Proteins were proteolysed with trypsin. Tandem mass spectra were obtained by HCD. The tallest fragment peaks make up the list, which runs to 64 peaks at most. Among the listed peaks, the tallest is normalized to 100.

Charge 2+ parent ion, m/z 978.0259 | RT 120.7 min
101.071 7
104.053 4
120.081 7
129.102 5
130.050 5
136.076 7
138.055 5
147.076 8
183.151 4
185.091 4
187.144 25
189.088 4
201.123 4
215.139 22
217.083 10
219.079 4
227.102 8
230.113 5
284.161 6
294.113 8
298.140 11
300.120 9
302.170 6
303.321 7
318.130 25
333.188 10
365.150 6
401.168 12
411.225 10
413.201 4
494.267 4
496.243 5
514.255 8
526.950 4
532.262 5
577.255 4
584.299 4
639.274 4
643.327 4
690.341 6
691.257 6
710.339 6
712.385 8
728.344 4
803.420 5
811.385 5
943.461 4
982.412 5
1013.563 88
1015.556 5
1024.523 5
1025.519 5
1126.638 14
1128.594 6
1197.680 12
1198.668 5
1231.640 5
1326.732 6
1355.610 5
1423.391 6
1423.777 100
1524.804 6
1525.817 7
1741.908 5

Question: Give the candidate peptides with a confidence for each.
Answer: TISETPEALPILLEDASR
Estimated confidence: almost certain, 99%

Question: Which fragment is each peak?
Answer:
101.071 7 ?
104.053 4 ?
120.081 7 ?
129.102 5 ?
130.050 5 ?
136.076 7 ?
138.055 5 ?
147.076 8 ?
183.151 4 ?
185.091 4 ?
187.144 25 a2
189.088 4 int(SE-28)
201.123 4 int(IS)
215.139 22 b2
217.083 10 int(SE)
219.079 4 ?
227.102 8 int(PE)
230.113 5 ?
284.161 6 b3-18
294.113 8 ?
298.140 11 int(PEA)
300.120 9 int(SET-18)
302.170 6 b3
303.321 7 ?
318.130 25 int(SET)
333.188 10 y3
365.150 6 ?
401.168 12 ?
411.225 10 int(PEAL)
413.201 4 b4-18
494.267 4 ?
496.243 5 ?
514.255 8 b5-18
526.950 4 ?
532.262 5 b5
577.255 4 y5
584.299 4 ?
639.274 4 ?
643.327 4 ?
690.341 6 y6
691.257 6 ?
710.339 6 ?
712.385 8 y13^2+
728.344 4 ?
803.420 5 y7
811.385 5 b8-18
943.461 4 ?
982.412 5 ?
1013.563 88 y9
1015.556 5 ?
1024.523 5 ?
1025.519 5 ?
1126.638 14 y10
1128.594 6 ?
1197.680 12 y11
1198.668 5 ?
1231.640 5 ?
1326.732 6 y12
1355.610 5 ?
1423.391 6 ?
1423.777 100 y13
1524.804 6 y14
1525.817 7 y14 M+1
1741.908 5 ?

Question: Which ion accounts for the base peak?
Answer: What appears at m/z 1423.777 is y13, namely the last 13 residues (PEALPILLEDASR), charge 1+.